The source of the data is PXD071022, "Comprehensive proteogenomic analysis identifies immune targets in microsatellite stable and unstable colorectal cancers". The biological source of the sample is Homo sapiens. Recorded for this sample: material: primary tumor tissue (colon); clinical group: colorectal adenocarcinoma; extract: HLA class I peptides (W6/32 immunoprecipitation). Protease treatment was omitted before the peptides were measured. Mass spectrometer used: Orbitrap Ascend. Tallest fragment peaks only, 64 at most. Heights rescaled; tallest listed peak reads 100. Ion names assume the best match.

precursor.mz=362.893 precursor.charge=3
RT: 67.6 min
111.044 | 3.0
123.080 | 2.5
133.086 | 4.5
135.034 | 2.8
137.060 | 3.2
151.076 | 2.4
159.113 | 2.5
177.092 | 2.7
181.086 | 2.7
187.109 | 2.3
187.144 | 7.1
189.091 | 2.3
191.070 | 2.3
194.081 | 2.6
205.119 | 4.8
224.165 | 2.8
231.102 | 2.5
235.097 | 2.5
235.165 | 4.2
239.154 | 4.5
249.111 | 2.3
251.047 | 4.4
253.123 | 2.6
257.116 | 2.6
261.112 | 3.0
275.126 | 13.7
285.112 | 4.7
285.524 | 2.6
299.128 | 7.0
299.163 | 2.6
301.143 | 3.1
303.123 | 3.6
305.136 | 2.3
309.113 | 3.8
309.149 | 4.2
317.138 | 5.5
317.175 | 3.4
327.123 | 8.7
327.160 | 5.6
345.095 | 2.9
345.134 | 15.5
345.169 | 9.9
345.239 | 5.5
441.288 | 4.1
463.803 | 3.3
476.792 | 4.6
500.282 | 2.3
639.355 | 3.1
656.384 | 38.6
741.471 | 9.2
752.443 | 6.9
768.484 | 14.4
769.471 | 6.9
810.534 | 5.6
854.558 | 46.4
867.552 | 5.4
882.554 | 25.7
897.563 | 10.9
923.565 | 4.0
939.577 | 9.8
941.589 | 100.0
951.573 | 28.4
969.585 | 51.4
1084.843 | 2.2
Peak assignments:
a8 941.59
b8 969.59
a7 854.56
b5 656.38
b8-H2O 951.57
b7 882.55
a6 741.47
a2 187.14
b6 769.47
b6-NH3 752.44
y2 205.12
b5-NH3 639.36
b4 500.28
y2-H2O 187.11
Top hit: TLRERLLSV
Probability correct: 99%
PTMs: none
Monoisotopic mass: 1085.6557 Da
Intensity explained: 59%
Source protein: Dysbindin (DTNBP1, Q96EV8)
Position in protein: 4-12
Order taken from the database: T1-E4